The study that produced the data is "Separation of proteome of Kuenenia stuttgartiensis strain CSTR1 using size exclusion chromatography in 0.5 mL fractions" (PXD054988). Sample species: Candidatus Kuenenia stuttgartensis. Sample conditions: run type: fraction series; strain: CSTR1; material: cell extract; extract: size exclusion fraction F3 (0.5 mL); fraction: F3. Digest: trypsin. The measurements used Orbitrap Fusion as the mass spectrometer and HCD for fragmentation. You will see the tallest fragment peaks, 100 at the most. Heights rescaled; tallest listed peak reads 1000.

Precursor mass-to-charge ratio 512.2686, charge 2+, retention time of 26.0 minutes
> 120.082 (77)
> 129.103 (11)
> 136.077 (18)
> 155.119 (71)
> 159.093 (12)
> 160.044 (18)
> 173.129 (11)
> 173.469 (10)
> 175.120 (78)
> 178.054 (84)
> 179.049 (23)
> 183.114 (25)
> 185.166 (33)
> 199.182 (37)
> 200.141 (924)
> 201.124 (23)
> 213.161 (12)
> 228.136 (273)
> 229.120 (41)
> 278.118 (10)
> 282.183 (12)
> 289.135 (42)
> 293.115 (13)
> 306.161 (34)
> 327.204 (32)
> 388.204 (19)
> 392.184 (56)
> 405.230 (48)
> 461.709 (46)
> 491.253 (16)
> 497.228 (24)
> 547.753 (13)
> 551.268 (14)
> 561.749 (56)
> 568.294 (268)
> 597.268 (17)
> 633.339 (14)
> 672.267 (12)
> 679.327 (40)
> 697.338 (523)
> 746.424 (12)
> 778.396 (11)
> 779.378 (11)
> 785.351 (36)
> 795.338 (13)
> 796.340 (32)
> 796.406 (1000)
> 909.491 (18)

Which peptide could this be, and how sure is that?
* [+57.0215]-GLVEYVMR | 0.85

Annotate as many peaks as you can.
136.077 imm. Y, 175.120 y1, 185.166 int. LV-CO, 200.141 a2, 201.124 int. VE-CO, 213.161 int. LV, 228.136 b2, 229.120 int. VE, 289.135 y2-NH3, 293.115 int. EY, 306.161 y2, 327.204 b3, 388.204 y3-NH3, 392.184 int. VEY, 405.230 y3, 491.253 int. VEYV, 551.268 y4-NH3, 568.294 y4, 679.327 y5-H2O, 697.338 y5, 778.396 y6-H2O, 779.378 y6-NH3, 796.406 y6, 909.491 y7

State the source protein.
Hypothetical (Tetraheme) protein (KSMBR1_1463, Q1PZE9, Kuenenia stuttgartiensis), residues 227 to 234 (shared; other genes: 1).

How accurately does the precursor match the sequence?
+0.7 ppm, based on a calculated m/z of 512.2682.

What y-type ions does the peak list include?
y1, y2, y3, y4, y5, y6 and y7.